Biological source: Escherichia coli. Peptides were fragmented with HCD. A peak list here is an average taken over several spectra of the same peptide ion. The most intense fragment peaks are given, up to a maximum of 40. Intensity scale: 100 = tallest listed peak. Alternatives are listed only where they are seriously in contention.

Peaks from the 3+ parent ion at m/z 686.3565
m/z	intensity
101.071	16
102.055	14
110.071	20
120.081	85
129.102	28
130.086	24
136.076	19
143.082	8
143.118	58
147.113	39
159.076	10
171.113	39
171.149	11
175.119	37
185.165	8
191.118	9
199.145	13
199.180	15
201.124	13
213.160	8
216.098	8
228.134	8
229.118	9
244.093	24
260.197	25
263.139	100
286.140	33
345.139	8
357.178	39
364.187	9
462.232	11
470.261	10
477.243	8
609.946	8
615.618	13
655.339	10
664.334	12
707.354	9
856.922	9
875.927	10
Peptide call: AVDAINAGQEAVVVLDQTPF (0.90)
Formula: C91H145N23O31 | Theoretical neutral mass: 2056.0477 Da | Cleavages seen: 7 of 19
Fragment assignments: imm. Q (101.071), imm. E (102.055), imm. F (120.081), a2 (143.118), b2 (171.113), internal VV-28 (171.149), internal VL-28 (185.165), internal VV (199.145), internal LD-28 (201.124), internal VL (213.160), internal DQ-28 (216.098), internal IN (228.134), internal LD (229.118), internal DQ (244.093), y2 (263.139), b3 (286.140), internal DQT (345.139), b4 (357.178), y3 (364.187), b5 (470.261), b7 (655.339)